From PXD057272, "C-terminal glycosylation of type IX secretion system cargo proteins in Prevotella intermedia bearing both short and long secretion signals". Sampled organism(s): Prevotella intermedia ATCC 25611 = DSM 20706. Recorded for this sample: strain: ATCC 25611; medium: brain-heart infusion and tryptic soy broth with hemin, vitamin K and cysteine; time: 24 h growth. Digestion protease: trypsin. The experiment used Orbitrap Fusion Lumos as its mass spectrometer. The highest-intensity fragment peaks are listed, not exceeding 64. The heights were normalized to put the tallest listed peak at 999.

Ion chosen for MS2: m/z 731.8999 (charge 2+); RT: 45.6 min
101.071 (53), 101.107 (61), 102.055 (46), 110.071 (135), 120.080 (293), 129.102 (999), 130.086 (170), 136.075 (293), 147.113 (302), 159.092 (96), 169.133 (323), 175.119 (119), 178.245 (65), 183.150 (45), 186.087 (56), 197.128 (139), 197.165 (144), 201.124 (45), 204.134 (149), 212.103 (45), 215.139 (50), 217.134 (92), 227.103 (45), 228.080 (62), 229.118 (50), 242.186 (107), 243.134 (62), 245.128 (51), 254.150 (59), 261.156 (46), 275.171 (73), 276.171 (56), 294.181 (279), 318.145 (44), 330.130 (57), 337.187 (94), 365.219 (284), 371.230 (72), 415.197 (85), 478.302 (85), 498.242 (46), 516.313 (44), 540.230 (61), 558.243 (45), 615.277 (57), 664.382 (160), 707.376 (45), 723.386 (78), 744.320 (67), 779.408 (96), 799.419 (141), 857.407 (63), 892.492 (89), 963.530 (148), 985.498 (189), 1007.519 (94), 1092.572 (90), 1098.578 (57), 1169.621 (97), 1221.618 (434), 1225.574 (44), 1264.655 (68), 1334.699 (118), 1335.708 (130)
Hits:
  KIEEALDWIAFK [99%]
Molecular formula: C70H107N15O19; Calculated monoisotopic mass: 1461.7868 Da; Mass error: -1.0 ppm; Explained intensity: 64%; Backbone bonds with an ion: 11 of 11; Protein match: Membrane protein insertase YidC (yidC, A0A2D3L8E2); Protein's organism: Prevotella intermedia; Measured neutral mass: 1461.785 Da; Order taken from the database: none
Peak annotations:
147.113: y1
294.181: y2
365.219: y3
478.302: y4
664.382: y5
779.408: y6
892.492: y7
963.530: y8
1092.572: y9
1221.618: y10
1334.699: y11
242.186: b2
371.230: b3
799.419: b7
985.498: b8
1098.578: b9
1169.621: b10
129.102: y1-18
130.086: y1-17
276.171: y2-18
101.107: a1
723.386: precursor-17^2
201.124: internal-LD-28
215.139: internal-IE-28
229.118: internal-LD
243.134: internal-IE
330.130: internal-EEA
415.197: internal-LDW
102.055: immonium E
120.080: immonium F
159.092: immonium W
1335.708: y11 iso1